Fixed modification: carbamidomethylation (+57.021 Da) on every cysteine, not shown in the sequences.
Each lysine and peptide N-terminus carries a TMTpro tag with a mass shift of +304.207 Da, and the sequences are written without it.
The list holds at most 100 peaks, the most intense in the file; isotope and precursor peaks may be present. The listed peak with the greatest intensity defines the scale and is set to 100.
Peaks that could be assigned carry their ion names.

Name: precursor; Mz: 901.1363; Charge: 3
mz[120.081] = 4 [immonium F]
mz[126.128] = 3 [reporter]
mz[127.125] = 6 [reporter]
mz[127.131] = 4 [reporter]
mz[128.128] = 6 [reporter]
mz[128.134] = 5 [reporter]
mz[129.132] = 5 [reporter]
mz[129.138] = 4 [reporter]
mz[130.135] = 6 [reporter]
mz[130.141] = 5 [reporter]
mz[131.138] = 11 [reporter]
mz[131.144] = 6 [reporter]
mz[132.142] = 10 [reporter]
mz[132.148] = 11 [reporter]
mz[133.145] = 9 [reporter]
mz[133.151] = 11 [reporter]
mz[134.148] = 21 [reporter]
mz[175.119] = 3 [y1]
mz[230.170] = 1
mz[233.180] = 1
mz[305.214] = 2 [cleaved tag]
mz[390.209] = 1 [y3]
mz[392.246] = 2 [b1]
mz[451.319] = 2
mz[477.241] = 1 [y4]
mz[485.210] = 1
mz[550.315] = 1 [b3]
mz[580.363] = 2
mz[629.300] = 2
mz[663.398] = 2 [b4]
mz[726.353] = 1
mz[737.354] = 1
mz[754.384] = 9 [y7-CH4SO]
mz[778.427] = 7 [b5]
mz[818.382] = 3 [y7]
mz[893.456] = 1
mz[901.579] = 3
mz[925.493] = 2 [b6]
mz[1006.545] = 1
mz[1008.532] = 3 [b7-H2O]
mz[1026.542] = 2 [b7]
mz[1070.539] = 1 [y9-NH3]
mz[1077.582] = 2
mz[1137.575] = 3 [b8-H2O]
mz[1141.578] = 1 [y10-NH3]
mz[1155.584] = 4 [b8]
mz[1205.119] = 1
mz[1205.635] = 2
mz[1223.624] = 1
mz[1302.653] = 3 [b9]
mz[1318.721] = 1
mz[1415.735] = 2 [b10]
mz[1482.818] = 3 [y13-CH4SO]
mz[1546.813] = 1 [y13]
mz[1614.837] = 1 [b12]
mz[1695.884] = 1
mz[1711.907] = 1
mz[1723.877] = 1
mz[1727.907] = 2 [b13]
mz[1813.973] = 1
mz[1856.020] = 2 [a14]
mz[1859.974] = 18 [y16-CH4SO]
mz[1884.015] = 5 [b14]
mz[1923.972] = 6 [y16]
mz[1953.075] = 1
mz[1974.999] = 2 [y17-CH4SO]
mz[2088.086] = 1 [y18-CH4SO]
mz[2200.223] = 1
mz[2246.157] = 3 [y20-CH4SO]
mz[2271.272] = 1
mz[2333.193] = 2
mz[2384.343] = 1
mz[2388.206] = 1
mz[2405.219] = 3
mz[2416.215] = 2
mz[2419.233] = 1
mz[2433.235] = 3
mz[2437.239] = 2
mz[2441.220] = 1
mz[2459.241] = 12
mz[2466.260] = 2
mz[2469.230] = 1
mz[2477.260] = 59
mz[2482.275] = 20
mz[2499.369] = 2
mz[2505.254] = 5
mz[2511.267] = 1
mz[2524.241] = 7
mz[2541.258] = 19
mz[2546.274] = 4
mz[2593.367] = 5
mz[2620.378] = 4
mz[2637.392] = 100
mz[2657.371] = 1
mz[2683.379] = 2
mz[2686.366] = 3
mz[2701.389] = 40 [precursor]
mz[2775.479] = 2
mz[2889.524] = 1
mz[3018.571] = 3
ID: SGTLDFTEFLQALRPPM[+15.9949]SNTR
P(correct): 90%
Could also be: none found
Theoretical neutral mass: 2700.3866 Da | Explained intensity: 46% | Bond coverage: 15 of 20 | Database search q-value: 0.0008 | Organism: Python bivittatus | Residues whose order the peaks leave open: G2-T3, Q11-A12, P15-M17, N19-T20

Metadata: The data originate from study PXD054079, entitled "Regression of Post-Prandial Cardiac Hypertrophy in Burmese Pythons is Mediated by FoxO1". The analysed material came from Python bivittatus. Sample conditions: material: heart ventricle tissue; mixed: pooled feeding timepoints (TMT multiplex). The protein sample was treated with trypsin for digestion. The spectra were recorded on Q Exactive HF-X. Charge deconvolution was applied to those fragments whose charge was readable.